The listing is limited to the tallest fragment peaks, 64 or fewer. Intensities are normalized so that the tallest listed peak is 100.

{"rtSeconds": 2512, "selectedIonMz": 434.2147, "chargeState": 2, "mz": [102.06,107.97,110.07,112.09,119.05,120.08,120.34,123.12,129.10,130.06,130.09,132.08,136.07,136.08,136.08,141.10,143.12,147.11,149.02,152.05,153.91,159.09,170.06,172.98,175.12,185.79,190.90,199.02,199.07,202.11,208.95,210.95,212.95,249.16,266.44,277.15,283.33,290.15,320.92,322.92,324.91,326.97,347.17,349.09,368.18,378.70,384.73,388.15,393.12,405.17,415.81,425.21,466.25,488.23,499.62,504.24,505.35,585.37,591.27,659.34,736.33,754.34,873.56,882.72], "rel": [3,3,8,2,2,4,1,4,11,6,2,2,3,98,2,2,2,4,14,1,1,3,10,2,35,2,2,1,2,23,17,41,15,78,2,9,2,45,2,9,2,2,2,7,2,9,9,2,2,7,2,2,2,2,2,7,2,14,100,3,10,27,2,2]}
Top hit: LYSVDDR (prob. 99%)
Mods: none | Elemental formula: C37H58N10O14 | Theoretical neutral mass: 866.4134 Da | Explained intensity: 61% | Bonds covered: 6 of 6 | Taxon: Mus musculus
Matched peaks: 112.09 (immonium R-NH3); 136.08 (immonium Y); 175.12 (y1); 249.16 (a2); 277.15 (b2); 290.15 (y2); 388.15 (y3-NH3); 405.17 (y3); 425.21 (precursor-H2O(2+)); 504.24 (y4); 591.27 (y5); 736.33 (y6-H2O); 754.34 (y6)

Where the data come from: Source species: Mus musculus. The digest was prepared with trypsin. Acquisition: HCD on Q Exactive.